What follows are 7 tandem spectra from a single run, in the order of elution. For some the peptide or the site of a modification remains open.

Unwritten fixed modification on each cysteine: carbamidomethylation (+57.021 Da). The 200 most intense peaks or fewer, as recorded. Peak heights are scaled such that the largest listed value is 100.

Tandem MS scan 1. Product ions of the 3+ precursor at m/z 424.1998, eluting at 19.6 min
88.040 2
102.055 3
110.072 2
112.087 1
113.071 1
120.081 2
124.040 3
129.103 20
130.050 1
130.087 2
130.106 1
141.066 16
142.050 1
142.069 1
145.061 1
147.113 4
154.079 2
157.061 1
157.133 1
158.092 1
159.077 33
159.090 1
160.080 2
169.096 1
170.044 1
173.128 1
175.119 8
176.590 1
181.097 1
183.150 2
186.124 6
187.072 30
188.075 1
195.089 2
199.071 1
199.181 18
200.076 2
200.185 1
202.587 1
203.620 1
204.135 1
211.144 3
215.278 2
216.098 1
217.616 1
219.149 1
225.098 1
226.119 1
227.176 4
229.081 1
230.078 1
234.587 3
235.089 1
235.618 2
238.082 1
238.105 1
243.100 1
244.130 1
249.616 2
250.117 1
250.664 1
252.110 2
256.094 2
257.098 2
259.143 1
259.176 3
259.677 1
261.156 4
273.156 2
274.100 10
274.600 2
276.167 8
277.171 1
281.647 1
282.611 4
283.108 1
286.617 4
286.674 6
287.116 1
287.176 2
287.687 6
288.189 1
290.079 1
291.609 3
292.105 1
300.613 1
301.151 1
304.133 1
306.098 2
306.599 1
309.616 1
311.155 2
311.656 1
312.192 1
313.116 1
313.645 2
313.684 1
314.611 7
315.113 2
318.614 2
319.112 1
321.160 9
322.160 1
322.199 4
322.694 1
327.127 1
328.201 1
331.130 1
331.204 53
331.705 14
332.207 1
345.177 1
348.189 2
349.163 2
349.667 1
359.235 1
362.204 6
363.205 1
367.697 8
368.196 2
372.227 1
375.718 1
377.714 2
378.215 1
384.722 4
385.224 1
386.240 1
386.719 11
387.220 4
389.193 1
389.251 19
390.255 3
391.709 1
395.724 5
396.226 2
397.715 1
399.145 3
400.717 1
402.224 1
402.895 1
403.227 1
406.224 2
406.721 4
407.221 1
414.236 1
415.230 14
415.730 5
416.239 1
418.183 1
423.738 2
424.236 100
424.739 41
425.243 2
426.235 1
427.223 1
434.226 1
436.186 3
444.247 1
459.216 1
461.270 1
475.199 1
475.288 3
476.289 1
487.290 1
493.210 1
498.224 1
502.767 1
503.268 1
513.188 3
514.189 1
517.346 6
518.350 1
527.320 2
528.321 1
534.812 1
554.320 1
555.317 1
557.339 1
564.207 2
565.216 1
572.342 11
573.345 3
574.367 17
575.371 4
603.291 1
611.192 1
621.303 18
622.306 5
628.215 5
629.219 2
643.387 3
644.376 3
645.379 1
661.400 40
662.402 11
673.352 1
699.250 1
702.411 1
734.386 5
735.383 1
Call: HGGM[+15.9949]NDAPLTNK (90%)
Assigned peaks: 147.113: y1 | 261.156: y2 | 362.204: y3 | 475.288: y4 | 572.342: y5 | 286.674: y5^2+ | 195.089: b2 | 252.110: b3 | 399.145: b4 | 200.076: b4^2+ | 513.188: b5 | 628.215: b6 | 314.611: b6^2+ | 699.250: b7 | 129.103: y1-18 | 130.087: y1-17 | 244.130: y2-17 | 345.177: y3-17 | 611.192: b6-17 | 306.098: b6-17^2+ | 88.040: Imm-D | 110.072: Imm-H | 130.106: y1-18 isotope | 287.176: y5^2+ isotope | 306.599: b6-17^2+ isotope | 315.113: b6^2+ isotope | 363.205: y3 isotope | 476.289: y4 isotope | 514.189: b5 isotope | 573.345: y5 isotope | 629.219: b6 isotope

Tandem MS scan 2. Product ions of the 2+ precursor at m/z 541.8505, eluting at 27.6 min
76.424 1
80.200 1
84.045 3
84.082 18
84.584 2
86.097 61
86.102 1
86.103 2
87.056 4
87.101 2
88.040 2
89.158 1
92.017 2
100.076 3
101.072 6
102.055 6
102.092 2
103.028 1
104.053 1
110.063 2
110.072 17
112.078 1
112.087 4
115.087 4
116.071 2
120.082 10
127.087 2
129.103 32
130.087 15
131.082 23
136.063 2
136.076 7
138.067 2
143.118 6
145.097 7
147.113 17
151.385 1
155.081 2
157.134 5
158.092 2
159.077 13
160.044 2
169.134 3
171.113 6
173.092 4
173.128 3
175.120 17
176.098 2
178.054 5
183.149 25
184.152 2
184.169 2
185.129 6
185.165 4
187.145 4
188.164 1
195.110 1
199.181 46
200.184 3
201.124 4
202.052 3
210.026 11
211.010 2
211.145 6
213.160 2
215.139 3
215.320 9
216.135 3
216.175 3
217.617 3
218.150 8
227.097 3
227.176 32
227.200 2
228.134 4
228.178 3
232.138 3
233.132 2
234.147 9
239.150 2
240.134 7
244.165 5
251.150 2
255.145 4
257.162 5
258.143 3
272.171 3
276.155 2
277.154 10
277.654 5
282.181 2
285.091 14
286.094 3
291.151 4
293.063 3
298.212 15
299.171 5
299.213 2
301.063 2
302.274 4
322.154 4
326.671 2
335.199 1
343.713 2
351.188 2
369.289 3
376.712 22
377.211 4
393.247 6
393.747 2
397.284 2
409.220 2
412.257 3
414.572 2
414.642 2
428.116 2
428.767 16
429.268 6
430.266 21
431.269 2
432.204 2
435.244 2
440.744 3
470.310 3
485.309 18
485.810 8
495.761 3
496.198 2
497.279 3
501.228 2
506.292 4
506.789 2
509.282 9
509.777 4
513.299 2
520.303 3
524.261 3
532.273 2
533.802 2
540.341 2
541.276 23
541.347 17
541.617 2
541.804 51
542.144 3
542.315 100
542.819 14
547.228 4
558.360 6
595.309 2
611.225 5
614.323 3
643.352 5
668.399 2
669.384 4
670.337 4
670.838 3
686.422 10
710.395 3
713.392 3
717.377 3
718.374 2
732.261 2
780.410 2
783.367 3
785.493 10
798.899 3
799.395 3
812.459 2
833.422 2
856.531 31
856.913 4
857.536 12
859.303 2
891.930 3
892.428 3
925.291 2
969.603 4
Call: ILAVQKPVSK (99%)
Assigned peaks: 147.113: y1 | 234.147: y2 | 430.266: y4 | 558.360: y5 | 686.422: y6 | 343.713: y6^2+ | 785.493: y7 | 393.247: y7^2+ | 856.531: y8 | 428.767: y8^2+ | 969.603: y9 | 485.309: y9^2+ | 227.176: b2 | 298.212: b3 | 397.284: b4 | 129.103: y1-18 | 130.087: y1-17 | 216.135: y2-18 | 412.257: y4-18 | 668.399: y6-18 | 669.384: y6-17 | 335.199: y6-17^2+ | 199.181: a2 | 369.289: a4 | 143.118: internal AV-28 | 157.134: internal LA-28 | 171.113: internal AV | 185.129: internal LA | 228.134: internal VQ | 257.162: internal QK | 299.171: internal AVQ | 84.045: Imm-Q-17 | 84.082: Imm-K-17 | 86.097: Imm-L/I | 101.072: Imm-Q | 200.184: a2 isotope | 228.178: b2 isotope | 299.213: b3 isotope | 393.747: y7^2+ isotope | 429.268: y8^2+ isotope | 431.269: y4 isotope | 485.810: y9^2+ isotope | 857.536: y8 isotope

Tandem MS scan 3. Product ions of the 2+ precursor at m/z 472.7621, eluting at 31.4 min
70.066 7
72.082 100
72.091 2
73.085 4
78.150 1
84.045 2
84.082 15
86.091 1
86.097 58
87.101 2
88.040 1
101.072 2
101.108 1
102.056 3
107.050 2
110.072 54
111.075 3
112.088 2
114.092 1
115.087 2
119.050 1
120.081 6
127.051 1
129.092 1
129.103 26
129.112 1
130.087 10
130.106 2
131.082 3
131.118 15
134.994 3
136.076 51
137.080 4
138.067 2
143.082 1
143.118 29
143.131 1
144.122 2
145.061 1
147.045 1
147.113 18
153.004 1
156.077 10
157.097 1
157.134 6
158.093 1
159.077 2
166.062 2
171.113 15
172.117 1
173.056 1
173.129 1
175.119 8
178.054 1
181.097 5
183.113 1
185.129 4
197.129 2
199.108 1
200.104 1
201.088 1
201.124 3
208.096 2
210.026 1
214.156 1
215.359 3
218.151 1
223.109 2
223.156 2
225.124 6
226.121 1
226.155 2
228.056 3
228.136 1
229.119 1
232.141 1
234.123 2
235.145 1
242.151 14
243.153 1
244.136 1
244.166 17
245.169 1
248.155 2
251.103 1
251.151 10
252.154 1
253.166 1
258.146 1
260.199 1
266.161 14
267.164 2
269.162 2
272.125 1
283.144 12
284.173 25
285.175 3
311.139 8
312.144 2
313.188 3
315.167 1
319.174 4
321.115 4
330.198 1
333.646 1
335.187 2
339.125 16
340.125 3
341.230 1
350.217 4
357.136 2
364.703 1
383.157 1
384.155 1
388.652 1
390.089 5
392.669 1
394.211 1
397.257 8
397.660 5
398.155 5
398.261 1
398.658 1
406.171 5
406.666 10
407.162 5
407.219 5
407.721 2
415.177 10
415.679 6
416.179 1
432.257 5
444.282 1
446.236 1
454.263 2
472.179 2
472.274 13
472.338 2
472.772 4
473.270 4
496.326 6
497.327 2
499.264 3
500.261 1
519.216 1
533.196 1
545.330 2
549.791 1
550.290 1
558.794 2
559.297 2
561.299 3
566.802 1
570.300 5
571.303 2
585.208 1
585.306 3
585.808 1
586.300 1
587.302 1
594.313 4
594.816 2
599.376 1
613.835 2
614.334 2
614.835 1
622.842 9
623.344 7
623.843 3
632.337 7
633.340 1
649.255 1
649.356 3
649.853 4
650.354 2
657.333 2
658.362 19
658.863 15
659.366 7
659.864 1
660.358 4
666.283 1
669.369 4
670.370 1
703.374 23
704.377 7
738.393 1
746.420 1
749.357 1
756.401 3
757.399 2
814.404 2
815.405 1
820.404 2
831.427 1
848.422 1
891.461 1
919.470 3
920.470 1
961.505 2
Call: LQAAELGSR (99%)
Assigned peaks: 175.119: y1 | 319.174: y3 | 432.257: y4 | 561.299: y5 | 632.337: y6 | 703.374: y7 | 831.427: y8 | 242.151: b2 | 313.188: b3 | 158.093: y1-17 | 814.404: y8-17 | 407.219: y8-18^2+ | 225.124: b2-17 | 214.156: a2 | 84.045: Imm-E-18 | 86.097: Imm-L/I | 101.072: Imm-Q | 102.056: Imm-E | 112.088: Imm-R-17 | 87.101: Imm-L/I isotope | 243.153: b2 isotope | 407.721: y8-18^2+ isotope | 633.340: y6 isotope | 704.377: y7 isotope | 815.405: y8-17 isotope

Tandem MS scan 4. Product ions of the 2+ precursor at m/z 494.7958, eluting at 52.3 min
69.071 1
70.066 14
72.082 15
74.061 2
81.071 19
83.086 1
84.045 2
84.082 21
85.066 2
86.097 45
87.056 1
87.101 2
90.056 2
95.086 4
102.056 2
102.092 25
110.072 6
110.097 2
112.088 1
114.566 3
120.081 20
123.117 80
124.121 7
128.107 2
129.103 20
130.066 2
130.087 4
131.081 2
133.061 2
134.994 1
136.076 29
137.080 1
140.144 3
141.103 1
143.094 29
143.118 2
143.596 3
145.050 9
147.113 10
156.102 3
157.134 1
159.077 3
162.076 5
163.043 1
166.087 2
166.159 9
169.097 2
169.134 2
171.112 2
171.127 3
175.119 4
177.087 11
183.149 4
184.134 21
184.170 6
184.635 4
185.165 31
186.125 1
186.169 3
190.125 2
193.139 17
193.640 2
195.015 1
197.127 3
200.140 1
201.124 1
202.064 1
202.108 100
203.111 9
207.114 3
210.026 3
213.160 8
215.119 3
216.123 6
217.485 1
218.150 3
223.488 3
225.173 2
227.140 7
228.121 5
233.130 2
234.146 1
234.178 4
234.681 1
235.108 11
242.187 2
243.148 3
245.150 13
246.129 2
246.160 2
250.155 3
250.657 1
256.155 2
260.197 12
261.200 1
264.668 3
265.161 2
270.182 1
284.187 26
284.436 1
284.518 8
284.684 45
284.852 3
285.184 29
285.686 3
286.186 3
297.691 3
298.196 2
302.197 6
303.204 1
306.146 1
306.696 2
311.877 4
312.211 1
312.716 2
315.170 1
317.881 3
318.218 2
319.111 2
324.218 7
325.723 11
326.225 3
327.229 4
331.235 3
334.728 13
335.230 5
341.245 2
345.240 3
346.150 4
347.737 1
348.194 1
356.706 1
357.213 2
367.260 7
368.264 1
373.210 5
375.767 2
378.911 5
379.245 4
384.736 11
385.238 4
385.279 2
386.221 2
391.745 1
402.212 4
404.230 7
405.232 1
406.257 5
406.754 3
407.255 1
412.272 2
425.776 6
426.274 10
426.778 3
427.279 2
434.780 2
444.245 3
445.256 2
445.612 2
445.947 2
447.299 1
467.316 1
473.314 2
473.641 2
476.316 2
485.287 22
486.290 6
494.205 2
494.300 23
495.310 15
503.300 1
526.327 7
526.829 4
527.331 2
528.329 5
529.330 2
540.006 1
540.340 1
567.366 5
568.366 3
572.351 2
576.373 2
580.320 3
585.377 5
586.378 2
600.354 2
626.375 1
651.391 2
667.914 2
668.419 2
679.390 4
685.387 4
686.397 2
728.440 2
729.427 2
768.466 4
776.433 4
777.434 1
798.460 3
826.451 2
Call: IVGFKAPVSA (90%)
Assigned peaks: 90.056: y1 | 177.087: y2 | 373.210: y4 | 444.245: y5 | 776.433: y8 | 213.160: b2 | 270.182: b3 | 406.754: b8^2+ | 159.077: y2-18 | 185.165: a2 | 242.187: a3 | 70.066: Imm-P | 72.082: Imm-V | 84.082: Imm-K-17 | 86.097: Imm-L/I | 120.081: Imm-F | 87.101: Imm-L/I isotope | 186.169: a2 isotope | 407.255: b8^2+ isotope | 777.434: y8 isotope

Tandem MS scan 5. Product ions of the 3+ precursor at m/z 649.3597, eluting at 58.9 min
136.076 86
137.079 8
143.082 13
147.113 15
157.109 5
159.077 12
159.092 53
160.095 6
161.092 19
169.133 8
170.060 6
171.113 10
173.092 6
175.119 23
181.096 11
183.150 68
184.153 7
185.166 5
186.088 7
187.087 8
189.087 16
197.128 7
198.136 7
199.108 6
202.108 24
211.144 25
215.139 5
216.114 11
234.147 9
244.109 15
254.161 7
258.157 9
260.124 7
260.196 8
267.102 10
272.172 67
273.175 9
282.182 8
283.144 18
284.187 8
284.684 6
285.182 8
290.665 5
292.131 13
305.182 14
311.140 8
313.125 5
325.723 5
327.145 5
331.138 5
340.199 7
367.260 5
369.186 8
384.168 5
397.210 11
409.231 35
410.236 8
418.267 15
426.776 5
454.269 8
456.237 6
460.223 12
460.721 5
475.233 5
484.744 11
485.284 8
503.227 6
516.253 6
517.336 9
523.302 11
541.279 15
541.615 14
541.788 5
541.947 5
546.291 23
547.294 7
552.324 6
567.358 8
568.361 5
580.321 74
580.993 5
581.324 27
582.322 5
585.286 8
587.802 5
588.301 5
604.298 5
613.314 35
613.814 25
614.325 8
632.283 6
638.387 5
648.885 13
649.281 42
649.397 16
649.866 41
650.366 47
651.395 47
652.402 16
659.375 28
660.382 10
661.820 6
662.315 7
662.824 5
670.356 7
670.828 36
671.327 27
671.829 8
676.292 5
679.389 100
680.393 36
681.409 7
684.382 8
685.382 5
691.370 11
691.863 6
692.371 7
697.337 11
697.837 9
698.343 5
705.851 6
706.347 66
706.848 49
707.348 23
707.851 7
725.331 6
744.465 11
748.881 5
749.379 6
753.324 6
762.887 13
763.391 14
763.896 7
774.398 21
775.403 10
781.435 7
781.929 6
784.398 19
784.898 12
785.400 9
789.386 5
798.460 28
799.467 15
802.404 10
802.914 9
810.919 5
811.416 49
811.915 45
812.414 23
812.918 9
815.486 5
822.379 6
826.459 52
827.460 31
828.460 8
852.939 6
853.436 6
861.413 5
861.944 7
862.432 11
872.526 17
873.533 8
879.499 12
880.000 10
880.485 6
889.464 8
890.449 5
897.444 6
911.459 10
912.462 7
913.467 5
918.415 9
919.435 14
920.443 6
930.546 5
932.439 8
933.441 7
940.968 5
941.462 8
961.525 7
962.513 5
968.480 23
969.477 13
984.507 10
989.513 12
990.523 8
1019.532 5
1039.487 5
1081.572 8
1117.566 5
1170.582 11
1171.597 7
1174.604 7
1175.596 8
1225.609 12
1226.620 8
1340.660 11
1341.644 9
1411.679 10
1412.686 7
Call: STPVKEIATM[+15.9949]GANLVIASK (90%)
Assigned peaks: 147.113: y1 | 234.147: y2 | 305.182: y3 | 418.267: y4 | 517.336: y5 | 744.465: y7 | 872.526: y9 | 781.435: y15^2+ | 879.499: y17^2+ | 189.087: b2 | 161.092: a2 | 873.533: y9 isotope | 880.000: y17^2+ isotope
Another precursor seems to contribute: RTPPAGVFYQGWSATPIANGSLGHDIHHPR [z=5] - 175.119: y1 | 258.157: b2 | 272.172: y2 | 409.231: y3 | 523.302: b5 | 546.291: y4 | 580.321: b6 | 659.375: y5 | 679.389: b7 | 774.398: y6 | 826.459: b8 | 911.459: y7 | 968.480: y8 | 1081.572: y9 | 1174.604: b11

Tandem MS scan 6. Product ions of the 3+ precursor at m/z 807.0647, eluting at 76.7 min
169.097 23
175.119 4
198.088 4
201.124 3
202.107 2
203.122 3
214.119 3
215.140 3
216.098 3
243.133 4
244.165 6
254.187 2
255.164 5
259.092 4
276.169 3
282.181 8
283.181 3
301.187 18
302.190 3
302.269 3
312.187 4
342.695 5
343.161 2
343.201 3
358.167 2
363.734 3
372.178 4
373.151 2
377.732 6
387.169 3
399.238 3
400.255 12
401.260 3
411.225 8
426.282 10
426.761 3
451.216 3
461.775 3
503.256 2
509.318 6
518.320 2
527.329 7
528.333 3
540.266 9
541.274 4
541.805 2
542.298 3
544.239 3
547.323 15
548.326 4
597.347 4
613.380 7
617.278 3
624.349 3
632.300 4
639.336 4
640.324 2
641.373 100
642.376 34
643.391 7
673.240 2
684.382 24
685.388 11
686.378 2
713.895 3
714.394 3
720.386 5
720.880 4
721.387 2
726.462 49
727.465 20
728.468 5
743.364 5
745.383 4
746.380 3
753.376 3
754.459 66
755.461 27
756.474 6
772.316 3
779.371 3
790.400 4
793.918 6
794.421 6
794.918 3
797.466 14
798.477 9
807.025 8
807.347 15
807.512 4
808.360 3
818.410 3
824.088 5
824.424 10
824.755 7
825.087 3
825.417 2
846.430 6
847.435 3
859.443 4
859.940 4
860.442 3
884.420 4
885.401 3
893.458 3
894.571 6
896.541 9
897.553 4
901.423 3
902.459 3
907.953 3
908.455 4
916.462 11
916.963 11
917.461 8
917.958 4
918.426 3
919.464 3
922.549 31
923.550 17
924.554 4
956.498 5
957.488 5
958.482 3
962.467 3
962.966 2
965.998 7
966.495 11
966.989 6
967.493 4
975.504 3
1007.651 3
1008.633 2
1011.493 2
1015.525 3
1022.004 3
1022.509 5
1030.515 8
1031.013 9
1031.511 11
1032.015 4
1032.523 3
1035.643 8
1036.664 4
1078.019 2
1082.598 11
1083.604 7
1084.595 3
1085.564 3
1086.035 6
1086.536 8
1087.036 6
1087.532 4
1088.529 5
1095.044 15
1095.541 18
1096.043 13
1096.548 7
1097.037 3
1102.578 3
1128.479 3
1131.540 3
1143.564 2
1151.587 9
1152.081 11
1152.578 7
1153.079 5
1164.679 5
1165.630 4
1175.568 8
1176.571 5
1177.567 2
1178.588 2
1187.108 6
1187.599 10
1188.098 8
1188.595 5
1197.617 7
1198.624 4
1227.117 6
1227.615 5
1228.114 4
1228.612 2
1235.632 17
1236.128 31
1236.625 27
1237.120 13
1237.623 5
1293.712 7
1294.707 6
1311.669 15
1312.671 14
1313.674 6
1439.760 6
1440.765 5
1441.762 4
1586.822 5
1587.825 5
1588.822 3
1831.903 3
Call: VMPAAM[+15.9949]PGVNFLSGGQTLEDAAAR (80%); or VM[+15.9949]PAAMPGVNFLSGGQTLEDAAAR (10%)
The site of the modification is ambiguous.
Assigned peaks (best match): 175.119: y1 | 503.256: y5 | 632.300: y6 | 745.383: y7 | 846.430: y8 | 1088.529: y11 | 1175.568: y12 | 1095.044: y22^2+ | 617.278: b6 | 1131.540: b11 | 1086.035: y22-18^2+ | 1086.536: y22-17^2+ | 203.122: a2 | 847.435: y8 isotope | 1087.036: y22-17^2+ isotope | 1087.532: y22-17^2+ 2nd isotope | 1095.541: y22^2+ isotope | 1096.043: y22^2+ 2nd isotope | 1096.548: y22^2+ 3rd isotope | 1176.571: y12 isotope | 1177.567: y12 2nd isotope
Another precursor seems to contribute: RIGVTNIPAIEEVNMFKNDGEVIHFVGPK [z=4] - 244.165: y2 | 301.187: y3 | 400.255: y4 | 426.282: b4 | 527.329: b5 | 547.323: y5 | 641.373: b6 | 684.382: y6 | 754.459: b7 | 797.466: y7 | 896.541: y8 | 922.549: b9 | 1082.598: y10 | 1164.679: b11 | 1293.712: b12 | 1311.669: y12 | 1439.760: y13 | 1586.822: y14

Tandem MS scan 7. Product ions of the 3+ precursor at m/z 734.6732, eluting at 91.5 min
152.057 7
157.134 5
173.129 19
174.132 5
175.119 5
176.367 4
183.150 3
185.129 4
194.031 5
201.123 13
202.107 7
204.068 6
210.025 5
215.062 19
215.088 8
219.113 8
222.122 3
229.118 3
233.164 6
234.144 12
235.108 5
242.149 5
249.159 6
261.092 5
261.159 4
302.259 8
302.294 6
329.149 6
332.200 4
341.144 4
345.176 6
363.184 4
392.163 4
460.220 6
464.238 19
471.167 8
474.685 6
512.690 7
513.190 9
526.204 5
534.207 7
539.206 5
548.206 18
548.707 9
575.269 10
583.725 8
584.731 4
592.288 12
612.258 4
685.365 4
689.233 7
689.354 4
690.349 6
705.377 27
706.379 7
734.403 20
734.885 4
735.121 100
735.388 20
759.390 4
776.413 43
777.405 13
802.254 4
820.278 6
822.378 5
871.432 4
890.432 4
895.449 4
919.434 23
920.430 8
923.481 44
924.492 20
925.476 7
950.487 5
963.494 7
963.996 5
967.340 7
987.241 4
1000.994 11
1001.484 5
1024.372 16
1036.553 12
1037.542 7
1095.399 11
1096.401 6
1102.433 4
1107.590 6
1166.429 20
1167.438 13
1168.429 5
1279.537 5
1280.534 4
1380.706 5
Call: DM[+15.9949]HAMSMFGAALFALQTESK (85%); or DMHAM[+15.9949]SMFGAALFALQTESK (10%)
The site of the modification is ambiguous.
Assigned peaks (best match): 234.144: y2 | 363.184: y3 | 464.238: y4 | 592.288: y5 | 705.377: y6 | 776.413: y7 | 923.481: y8 | 1036.553: y9 | 1107.590: y10 | 471.167: b4 | 689.233: b6 | 820.278: b7 | 967.340: b8 | 1024.372: b9 | 512.690: b9^2+ | 1095.399: b10 | 548.206: b10^2+ | 1166.429: b11 | 583.725: b11^2+ | 1279.537: b12 | 345.176: y3-18 | 575.269: y5-17 | 759.390: y7-17 | 802.254: b7-18 | 539.206: b10-18^2+ | 157.134: internal AL-28 | 185.129: internal AL | 219.113: internal FA | 233.164: internal LF-28 | 242.149: internal LQ | 261.159: internal LF | 548.707: b10^2+ isotope | 706.379: y6 isotope | 924.492: y8 isotope | 1096.401: b10 isotope | 1167.438: b11 isotope | 1280.534: b12 isotope

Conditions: The sample is from Ectocarpus siliculosus. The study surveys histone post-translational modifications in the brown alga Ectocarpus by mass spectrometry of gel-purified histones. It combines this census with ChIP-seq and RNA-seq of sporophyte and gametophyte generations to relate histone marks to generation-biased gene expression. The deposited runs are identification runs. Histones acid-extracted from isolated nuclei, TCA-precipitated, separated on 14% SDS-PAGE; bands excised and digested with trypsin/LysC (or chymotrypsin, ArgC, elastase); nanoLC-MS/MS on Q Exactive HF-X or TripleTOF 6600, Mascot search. Sample details: strain: Ec32; material: histones from isolated nuclei; extract: acid-extracted histones, SDS-PAGE gel band, protease digest. The peptides come from proteins digested with trypsin. MS instrument: Q Exactive HF-X | fragmentation: HCD.